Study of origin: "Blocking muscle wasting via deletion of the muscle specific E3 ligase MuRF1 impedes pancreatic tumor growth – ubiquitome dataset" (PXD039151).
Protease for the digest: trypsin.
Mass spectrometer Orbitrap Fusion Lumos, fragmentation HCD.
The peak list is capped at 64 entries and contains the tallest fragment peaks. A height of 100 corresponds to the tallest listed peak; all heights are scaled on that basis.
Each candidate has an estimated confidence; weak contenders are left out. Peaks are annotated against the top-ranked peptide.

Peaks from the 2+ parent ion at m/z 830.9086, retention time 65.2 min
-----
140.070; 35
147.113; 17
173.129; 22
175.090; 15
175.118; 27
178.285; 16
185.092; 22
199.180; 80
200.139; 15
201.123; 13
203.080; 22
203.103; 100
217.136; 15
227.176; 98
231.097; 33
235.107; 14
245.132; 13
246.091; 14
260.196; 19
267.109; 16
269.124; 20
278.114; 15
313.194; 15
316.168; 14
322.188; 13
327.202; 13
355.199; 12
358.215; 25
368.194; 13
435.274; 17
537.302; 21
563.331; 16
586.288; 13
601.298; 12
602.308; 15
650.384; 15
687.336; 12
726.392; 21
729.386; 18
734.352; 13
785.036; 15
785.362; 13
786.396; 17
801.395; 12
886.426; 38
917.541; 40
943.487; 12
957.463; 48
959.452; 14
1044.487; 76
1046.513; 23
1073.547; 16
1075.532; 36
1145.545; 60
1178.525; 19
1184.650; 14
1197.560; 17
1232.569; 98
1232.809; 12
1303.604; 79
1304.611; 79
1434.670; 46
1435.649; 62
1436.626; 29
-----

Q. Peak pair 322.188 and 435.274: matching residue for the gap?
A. Measured gap 113.086 versus residue mass 113.084: a match to leucine or isoleucine (L/I).

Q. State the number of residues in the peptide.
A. 14 amino acid residues.

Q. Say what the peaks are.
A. {"175.118": "y(1) +R", "322.188": "y(2) +F", "435.274": "y(3) +L", "563.331": "y(4) +Q", "726.392": "y(5) +Y", "886.426": "y(6) +C(cam)", "957.463": "y(7) +A", "1044.487": "y(8) +S", "1145.545": "y(9) +T", "1232.569": "y(10) +S", "1303.604": "y(11) +A", "1434.670": "y(12) +M", "227.176": "b(2) +LL", "358.215": "b(3) +M", "199.180": "a(2)", "217.136": "int(LM-CO)", "245.132": "int(LM)", "316.168": "int(LMA)", "1304.611": "y(11) M+1"}

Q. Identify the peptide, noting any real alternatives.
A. LLMASTSAC(cam)YQLFR
Probability correct: 0.90